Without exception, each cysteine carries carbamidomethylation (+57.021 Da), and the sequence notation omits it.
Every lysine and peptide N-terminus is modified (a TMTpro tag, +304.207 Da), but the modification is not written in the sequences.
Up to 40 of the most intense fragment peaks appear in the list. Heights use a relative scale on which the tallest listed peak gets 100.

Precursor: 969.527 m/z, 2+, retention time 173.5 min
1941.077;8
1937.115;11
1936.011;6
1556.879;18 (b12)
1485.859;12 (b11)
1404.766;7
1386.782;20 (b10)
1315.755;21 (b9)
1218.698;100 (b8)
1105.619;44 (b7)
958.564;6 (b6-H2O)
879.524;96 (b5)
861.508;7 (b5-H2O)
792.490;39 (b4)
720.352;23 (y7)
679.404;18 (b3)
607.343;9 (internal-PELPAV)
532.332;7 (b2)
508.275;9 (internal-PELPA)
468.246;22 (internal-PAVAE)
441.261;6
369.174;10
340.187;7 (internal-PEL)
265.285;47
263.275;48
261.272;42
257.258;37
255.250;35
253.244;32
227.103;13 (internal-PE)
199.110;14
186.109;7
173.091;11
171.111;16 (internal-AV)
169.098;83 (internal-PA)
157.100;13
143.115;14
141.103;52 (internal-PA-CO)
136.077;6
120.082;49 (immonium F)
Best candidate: LNFLSPELPAVAEFS
Reliability: 0.99
Close rivals: none in contention
Modified residues: only the fixed ones
Molecular formula: C85[13C]7H141N17[15N]2O26
Calculated mass: 1937.0471 Da
Matched intensity: 65%
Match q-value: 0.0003
Observed mass: 1937.039 Da
Specificity: one end was not made by the enzyme

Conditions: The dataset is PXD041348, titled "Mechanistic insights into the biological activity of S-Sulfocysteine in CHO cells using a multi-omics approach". The sample analysed here came from Cricetulus griseus. Digestion of the proteins employed trypsin. Which instrument? timsTOF Pro.